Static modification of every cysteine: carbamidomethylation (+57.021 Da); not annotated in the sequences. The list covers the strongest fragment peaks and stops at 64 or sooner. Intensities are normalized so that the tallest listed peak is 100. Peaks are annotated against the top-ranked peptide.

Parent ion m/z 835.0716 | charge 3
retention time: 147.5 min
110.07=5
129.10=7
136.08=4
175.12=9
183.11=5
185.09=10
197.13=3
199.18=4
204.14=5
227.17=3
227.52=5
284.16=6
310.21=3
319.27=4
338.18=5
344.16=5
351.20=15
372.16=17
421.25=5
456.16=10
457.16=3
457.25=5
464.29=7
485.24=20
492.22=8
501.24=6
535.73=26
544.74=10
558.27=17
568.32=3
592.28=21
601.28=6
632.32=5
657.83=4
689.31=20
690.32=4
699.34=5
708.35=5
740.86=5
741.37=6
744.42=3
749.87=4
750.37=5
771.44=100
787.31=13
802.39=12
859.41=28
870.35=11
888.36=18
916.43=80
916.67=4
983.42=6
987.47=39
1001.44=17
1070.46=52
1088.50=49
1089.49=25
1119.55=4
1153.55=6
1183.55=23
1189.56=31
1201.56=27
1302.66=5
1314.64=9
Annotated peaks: imm(H) (110.07); imm(Y) (136.08); y(1) (175.12); int(LL-CO) (199.18); int(LL) (227.17); y(2) (338.18); b(3) (456.16); b(8)-H2O^2 (492.22); y(3) (501.24); b(9)-H2O^2 (535.73); b(9)^2 (544.74); y(4) (558.27); b(10)-H2O^2 (592.28); b(10)^2 (601.28); b(11)^2 (657.83); y(5) (689.31); b(12)-H2O^2 (699.34); b(12)^2 (708.35); b(13)-H2O^2 (749.87); b(13)-H2O^2 M+1 (750.37); b(6) (787.31); y(6) (802.39); y(7) (859.41); b(7)-H2O (870.35); b(7) (888.36); y(8) (916.43); b(8)-H2O (983.42); y(9) (987.47); b(8) (1001.44); b(9)-H2O (1070.46); y(10) (1088.50); b(10)-H2O (1183.55); y(11) (1189.56); b(10) (1201.56); y(12) (1302.66); b(11) (1314.64)
Best candidate: [+42.0106]-M[+15.9949]EHPAYTLSLLTTAGGLMGYYR, probability 98%
Mods: acetylation on the N-terminus and oxidation on M1
Chemical formula: C112H171N27O34S2
Calculated monoisotopic mass: 2502.1923 Da
Mass error: +0.3 ppm
Intensity explained: 67%
Protein match: TMEM14 protein homolog YJR085C (YJR085C, P47131)
Species: Saccharomyces cerevisiae
Residues the ladder does not order: M1-H3, P4-Y6

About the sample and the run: Organism(s): Saccharomyces cerevisiae. Recorded for this sample: material: mitochondria. Protease for the digest: trypsin. Measured on Orbitrap Exploris 480.